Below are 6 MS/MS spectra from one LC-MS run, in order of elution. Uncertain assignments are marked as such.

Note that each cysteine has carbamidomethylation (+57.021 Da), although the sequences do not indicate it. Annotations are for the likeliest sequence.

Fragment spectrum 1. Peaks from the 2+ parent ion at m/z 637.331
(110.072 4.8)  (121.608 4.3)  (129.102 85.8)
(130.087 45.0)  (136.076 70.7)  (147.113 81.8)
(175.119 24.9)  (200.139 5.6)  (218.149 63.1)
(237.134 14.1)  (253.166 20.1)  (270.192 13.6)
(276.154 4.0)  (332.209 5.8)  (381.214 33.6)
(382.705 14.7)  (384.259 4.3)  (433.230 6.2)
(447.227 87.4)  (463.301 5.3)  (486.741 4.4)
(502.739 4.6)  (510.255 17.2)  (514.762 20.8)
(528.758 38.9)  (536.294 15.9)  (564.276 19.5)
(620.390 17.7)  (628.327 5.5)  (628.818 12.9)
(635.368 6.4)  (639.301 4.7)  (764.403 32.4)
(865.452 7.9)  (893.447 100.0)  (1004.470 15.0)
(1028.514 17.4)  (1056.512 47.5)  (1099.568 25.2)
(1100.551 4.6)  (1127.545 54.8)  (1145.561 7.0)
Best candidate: unidentified

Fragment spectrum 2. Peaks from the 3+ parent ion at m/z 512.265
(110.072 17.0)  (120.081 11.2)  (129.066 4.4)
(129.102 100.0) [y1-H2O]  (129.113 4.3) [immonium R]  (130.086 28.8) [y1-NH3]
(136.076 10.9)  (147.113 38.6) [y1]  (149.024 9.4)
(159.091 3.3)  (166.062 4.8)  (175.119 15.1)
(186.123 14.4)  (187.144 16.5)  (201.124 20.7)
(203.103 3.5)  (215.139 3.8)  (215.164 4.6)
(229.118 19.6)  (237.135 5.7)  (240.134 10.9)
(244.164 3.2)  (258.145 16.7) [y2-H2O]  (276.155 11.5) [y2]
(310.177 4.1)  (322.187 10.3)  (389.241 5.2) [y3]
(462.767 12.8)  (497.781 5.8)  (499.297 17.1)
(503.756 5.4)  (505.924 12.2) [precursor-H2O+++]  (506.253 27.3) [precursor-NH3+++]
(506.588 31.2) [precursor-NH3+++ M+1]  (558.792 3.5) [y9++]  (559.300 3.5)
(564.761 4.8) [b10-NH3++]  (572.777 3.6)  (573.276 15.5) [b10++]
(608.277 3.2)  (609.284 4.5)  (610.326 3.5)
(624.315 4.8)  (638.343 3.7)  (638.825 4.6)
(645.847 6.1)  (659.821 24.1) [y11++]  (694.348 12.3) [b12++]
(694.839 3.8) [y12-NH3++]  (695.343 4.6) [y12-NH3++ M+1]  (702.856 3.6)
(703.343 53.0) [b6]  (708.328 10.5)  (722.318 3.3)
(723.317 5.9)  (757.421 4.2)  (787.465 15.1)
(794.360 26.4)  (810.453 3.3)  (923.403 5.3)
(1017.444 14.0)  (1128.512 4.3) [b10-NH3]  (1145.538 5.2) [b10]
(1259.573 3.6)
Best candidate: KSSDREEIAEIEK picked at isotope +1
Confidence in the match: 0.99
Monoisotopic mass: 1532.7682 Da
Residues whose order the peaks leave open: K1-S2, S3-D4, R5-E6, E7-E10

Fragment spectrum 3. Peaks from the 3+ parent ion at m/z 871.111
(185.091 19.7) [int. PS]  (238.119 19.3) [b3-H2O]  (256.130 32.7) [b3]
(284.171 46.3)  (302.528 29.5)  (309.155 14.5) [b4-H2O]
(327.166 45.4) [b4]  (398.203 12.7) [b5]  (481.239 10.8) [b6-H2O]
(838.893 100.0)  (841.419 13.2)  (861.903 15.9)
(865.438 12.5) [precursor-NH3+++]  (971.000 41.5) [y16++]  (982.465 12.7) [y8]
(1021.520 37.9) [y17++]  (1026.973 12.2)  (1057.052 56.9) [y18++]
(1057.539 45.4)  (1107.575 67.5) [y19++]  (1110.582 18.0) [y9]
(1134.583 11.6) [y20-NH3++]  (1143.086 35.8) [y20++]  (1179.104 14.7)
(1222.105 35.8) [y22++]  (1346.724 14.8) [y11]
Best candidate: APSAATATGFYQVHVKEQSELVQK + a sodium ion in place of a proton (+21.982 Da) (site open)
Confidence in the match: 0.40

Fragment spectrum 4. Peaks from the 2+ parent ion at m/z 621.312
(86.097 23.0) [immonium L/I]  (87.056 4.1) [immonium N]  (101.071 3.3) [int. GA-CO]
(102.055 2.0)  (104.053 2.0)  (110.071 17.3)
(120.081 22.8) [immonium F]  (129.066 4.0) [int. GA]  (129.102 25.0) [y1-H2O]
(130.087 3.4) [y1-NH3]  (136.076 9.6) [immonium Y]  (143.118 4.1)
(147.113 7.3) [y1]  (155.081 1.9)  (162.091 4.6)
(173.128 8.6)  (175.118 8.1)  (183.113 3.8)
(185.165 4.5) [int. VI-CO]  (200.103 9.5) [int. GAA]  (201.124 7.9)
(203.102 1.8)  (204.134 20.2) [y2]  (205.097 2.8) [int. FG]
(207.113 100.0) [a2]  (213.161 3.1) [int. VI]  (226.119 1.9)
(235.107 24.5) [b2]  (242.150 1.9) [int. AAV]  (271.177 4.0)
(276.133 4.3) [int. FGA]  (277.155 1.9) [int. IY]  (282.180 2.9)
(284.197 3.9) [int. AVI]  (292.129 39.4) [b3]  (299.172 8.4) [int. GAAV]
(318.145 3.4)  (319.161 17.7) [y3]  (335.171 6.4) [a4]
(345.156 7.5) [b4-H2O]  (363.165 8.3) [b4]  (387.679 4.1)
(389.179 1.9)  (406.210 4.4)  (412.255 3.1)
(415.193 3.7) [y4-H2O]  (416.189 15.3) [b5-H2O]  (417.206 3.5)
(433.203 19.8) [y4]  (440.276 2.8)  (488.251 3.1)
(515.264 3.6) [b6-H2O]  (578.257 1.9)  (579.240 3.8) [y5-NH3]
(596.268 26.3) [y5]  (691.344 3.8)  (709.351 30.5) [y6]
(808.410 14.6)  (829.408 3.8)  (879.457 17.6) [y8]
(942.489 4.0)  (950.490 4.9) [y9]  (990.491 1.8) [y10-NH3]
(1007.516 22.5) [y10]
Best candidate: SFGAAVIYNN[+0.9840]GK
Confidence in the match: 0.99
Monoisotopic mass: 1240.6088 Da
Residues whose order the peaks leave open: S1-F2, A5-V6

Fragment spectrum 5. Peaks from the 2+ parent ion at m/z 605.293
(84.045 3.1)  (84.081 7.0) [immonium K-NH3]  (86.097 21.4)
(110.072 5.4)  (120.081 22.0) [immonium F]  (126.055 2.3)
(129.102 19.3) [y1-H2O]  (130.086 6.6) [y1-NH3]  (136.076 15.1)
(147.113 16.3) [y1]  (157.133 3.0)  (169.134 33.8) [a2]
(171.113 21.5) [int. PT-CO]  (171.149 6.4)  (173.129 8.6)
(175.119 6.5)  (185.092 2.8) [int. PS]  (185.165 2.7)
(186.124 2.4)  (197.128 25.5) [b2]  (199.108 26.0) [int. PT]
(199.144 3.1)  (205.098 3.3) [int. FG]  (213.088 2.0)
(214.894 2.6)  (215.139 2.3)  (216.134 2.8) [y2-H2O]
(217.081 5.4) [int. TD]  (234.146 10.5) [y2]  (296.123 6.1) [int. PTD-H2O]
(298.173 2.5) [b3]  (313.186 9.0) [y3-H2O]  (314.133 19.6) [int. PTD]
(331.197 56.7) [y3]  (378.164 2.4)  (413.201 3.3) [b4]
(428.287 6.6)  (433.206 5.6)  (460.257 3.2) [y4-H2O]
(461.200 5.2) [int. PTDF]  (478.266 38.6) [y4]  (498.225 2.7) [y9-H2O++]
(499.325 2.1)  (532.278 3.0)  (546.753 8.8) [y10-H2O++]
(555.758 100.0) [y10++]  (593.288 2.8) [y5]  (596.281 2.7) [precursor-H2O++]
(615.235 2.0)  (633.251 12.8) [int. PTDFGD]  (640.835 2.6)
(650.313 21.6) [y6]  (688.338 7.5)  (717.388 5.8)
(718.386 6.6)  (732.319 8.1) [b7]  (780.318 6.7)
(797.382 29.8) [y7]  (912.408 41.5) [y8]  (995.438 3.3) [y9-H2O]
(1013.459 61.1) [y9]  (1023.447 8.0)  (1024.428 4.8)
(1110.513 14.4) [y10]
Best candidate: VPTDFGDFPSK
Confidence in the match: 0.99
Monoisotopic mass: 1208.5714 Da
Residues whose order the peaks leave open: none

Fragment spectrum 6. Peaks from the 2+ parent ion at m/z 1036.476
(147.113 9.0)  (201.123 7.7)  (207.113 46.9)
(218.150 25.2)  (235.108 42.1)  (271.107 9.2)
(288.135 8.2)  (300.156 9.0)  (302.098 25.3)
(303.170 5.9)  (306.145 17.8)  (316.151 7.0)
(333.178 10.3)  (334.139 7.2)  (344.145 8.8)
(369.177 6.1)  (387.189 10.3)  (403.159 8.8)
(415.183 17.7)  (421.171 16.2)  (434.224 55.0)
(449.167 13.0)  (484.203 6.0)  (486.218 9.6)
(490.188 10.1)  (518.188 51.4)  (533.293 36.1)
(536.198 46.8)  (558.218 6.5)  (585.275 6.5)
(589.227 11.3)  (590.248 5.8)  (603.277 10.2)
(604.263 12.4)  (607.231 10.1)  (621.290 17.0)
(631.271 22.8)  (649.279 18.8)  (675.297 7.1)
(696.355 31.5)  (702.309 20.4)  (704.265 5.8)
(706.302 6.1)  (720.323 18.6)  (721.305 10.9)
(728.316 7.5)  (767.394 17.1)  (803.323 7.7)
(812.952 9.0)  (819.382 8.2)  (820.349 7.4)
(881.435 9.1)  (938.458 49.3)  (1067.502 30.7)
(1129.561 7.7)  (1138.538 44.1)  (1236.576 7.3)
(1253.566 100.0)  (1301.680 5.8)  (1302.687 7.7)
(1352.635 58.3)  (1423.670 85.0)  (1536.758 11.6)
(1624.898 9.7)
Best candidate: unidentified

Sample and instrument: Digestion was done with trypsin. Data were collected on Q Exactive HF.